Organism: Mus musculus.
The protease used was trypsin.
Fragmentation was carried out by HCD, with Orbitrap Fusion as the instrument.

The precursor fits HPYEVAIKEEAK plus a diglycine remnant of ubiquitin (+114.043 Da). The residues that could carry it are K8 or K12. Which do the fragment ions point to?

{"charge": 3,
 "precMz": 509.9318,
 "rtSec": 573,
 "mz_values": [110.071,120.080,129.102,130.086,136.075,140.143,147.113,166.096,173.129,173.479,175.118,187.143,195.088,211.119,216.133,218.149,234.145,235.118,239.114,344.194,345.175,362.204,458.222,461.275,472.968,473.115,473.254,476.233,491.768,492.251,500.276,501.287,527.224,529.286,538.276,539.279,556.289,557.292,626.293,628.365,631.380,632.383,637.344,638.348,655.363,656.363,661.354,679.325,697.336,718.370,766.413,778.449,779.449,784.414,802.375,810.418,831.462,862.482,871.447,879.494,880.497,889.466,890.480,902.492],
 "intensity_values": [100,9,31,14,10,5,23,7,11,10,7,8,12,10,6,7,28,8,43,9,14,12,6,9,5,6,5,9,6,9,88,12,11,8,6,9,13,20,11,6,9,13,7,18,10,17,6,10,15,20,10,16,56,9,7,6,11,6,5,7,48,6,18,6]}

Fits K8, not K12: y1 at 147.113, y2 at 218.149 and y4 at 476.233. The modification resides on K8; written in full, HPYEVAIK(+114.04)EEAK.

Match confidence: 0.99
Fragment assignments:
110.071	H immonium
129.102	y1-H2O
147.113	y1
718.370	y5
557.292	y9-NH3^2
697.336	b6
130.086	y1-NH3
501.287	y8^2
626.293	b5
527.224	b4
831.462	y6
136.075	Y immonium
679.325	b6-H2O
476.233	y4
235.118	b2
218.149	y2
902.492	y7
458.222	y4-H2O
810.418	b7
Probably co-isolated: HTFGLVQSK (2+), giving y2 234.145, b2 239.114, y3 362.204, b5 556.289, y6 631.380, y7 778.449, y8 879.494